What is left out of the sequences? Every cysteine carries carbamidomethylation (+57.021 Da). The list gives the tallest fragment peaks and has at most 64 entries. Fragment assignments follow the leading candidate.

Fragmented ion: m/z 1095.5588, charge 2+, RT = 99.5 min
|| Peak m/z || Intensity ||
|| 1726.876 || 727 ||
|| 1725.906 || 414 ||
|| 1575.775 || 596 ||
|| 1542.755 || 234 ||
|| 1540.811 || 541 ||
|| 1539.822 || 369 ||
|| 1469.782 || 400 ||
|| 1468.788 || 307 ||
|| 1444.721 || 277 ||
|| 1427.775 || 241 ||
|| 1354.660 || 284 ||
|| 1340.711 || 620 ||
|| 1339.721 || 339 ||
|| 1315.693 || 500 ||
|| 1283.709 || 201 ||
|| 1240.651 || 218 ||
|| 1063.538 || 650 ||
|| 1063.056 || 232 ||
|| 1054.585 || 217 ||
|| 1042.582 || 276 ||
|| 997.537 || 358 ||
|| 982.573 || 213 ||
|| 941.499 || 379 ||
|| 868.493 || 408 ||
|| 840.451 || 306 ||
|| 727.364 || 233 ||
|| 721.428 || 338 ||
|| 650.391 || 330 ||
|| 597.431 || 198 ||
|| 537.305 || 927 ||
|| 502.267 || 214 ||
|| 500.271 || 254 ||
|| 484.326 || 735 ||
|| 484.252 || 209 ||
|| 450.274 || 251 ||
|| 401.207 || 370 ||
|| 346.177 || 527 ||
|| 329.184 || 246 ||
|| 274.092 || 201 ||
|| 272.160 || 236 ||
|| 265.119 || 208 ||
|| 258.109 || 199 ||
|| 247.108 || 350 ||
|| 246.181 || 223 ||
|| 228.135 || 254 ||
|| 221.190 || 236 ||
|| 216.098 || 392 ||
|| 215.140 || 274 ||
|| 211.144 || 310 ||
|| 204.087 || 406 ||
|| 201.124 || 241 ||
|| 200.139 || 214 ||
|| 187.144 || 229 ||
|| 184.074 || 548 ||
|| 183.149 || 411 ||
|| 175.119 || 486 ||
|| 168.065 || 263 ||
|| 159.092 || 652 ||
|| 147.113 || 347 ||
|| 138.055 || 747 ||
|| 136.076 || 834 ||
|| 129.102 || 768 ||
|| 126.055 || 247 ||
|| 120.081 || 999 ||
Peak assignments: 175.119 (y1) | 484.326 (y4) | 1042.582 (y8) | 1315.693 (y11) | 1444.721 (y12) | 1575.775 (y13) | 215.140 (b2) | 502.267 (b4) | 1240.651 (y10-H2O) | 484.252 (b4-H2O) | 187.144 (a2) | 159.092 (immonium W)
Suggested sequence: TLWTIMEGTDQMWLPVIR
Posterior probability: 90%
Modifications: none
Formula: C100H156N24O27S2
Matched intensity: 19%
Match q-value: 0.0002
Species: Dicentrarchus labrax
Probable co-eluting peptide: TGIEVSGTILTNILNTDSTDNQEFAISGFVK [z=3] - 147.113 (y1) | 246.181 (y2) | 272.160 (b3) | 401.207 (b4) | 450.274 (y4) | 500.271 (b5) | 537.305 (y5) | 650.391 (y6) | 721.428 (y7) | 868.493 (y8) | 997.537 (y9) | 1354.660 (y12) | 1542.755 (y14)

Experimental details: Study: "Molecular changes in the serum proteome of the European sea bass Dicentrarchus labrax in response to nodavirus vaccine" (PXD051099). Organism of origin: Dicentrarchus labrax. Digestion of the proteins employed trypsin. Mass spectrometer used: Orbitrap Exploris 480.